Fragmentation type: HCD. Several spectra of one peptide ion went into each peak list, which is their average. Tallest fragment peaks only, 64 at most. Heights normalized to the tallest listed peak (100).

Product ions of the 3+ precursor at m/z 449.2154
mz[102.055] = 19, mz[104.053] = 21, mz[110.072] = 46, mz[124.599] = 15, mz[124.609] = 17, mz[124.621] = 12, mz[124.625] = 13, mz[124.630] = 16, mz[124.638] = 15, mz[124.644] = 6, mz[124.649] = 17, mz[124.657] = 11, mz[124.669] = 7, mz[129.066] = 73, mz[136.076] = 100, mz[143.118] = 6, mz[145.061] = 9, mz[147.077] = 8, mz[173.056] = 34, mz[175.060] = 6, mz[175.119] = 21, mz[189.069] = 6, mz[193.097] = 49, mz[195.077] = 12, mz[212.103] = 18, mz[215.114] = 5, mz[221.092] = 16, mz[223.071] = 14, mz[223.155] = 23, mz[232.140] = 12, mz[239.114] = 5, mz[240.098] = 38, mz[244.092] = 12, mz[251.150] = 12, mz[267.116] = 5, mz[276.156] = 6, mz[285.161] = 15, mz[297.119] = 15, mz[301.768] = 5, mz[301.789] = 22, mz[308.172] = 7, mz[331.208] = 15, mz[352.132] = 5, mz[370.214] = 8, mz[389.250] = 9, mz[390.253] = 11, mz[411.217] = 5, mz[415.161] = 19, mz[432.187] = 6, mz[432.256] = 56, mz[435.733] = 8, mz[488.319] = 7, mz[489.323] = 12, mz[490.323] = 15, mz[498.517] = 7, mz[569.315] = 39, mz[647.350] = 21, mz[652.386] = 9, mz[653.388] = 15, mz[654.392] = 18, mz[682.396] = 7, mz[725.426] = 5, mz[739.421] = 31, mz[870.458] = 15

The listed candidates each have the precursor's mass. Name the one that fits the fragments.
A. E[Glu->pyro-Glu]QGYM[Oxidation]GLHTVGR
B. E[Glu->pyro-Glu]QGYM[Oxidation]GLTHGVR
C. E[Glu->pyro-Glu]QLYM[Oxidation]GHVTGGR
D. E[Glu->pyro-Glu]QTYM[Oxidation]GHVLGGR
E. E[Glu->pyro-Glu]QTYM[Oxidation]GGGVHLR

It is A, E[Glu->pyro-Glu]QGYM[Oxidation]GLHTVGR. In terms of matched b and y ions, the counts are 11 for A, 9 for B, 3 for C, 3 for D and 2 for E.

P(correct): 0.99
Annotation: y1 (175.119); y2 (232.140); y3 (331.208); y4 (432.256); y5 (569.315); y5^2 (285.161); y6 (682.396); y7 (739.421); y7^2 (370.214); b2 (240.098); b3 (297.119); y2-17 (215.114); y5-18^2 (276.156); b2-17 (223.071); a2 (212.103); internal GY-28 (193.097); internal GY (221.092); internal LH-28 (223.155); internal HT (239.114); internal LH (251.150); internal GLH (308.172); imm M (104.053); imm H (110.072); imm Y (136.076)